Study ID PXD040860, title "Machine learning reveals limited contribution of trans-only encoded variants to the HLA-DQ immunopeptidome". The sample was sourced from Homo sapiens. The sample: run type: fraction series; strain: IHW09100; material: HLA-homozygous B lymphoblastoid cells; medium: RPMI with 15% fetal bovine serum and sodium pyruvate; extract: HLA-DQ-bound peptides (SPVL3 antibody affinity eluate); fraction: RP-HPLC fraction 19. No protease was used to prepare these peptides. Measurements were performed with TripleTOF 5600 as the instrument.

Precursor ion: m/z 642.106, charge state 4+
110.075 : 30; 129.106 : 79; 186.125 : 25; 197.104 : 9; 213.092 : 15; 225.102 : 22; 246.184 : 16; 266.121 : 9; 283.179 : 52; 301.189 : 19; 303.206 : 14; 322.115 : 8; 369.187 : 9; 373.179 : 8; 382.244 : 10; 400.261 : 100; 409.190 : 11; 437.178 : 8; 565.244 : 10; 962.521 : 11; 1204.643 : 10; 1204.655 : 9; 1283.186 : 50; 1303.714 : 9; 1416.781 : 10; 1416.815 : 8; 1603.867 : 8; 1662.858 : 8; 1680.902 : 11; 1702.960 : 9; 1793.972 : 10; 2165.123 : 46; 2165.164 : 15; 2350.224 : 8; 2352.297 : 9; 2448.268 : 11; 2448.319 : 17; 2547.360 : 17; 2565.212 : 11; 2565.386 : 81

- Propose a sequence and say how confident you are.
  PDSHQGKLVFNRTVTLKEDPGKV
Conf.: almost certain

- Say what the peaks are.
  110.075 is immonium H, 213.092 is b2, 246.184 is y2, 283.179 is internal-PGK, 303.206 is y3, 373.179 is internal-KED, 382.244 is y4-H2O, 400.261 is y4, 409.190 is a4, 437.178 is b4, 565.244 is b5, 962.521 is b9, 1603.867 is y14, 1662.858 is b15-H2O, 1680.902 is b15, 1702.960 is y15, 1793.972 is b16, 2448.319 is b22, 2565.386 is parent

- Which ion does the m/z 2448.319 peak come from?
  Peak at m/z 2448.319, assigned b22: the first 22 residues (PDSHQGKLVFNRTVTLKEDPGK), charge 1+.

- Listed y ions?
  y2, y3, y4, y14 and y15.